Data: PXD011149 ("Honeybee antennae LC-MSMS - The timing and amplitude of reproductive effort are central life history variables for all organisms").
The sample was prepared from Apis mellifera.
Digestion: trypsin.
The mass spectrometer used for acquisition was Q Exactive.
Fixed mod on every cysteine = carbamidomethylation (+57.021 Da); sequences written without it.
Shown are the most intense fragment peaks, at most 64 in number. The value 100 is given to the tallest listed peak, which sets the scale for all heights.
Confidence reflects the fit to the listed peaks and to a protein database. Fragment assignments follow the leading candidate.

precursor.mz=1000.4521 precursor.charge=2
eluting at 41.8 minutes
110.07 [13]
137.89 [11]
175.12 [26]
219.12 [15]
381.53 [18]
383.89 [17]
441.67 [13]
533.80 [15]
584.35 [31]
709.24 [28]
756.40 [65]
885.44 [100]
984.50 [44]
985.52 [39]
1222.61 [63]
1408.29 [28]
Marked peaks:
m/z 175.12: y1 +R
m/z 584.35: y5
m/z 756.40: y7 +GD
m/z 885.44: y8 +E
m/z 984.50: y9 +V
m/z 1222.61: y11 +TH
m/z 219.12: b2 +AF
m/z 110.07: Imm-H
Proposed peptide: AFDDDDVTHVEGDVNPVR
ID confidence: high
Precursor error: -1.1 ppm | Intensity explained: 68% | Backbone bonds with an ion: 7 of 17 | Protein: Adenylate kinase 9 isoform X2 (413266, A0A7M7MSY7) | Location: 1743-1760 | Neutral mass: 1998.890 Da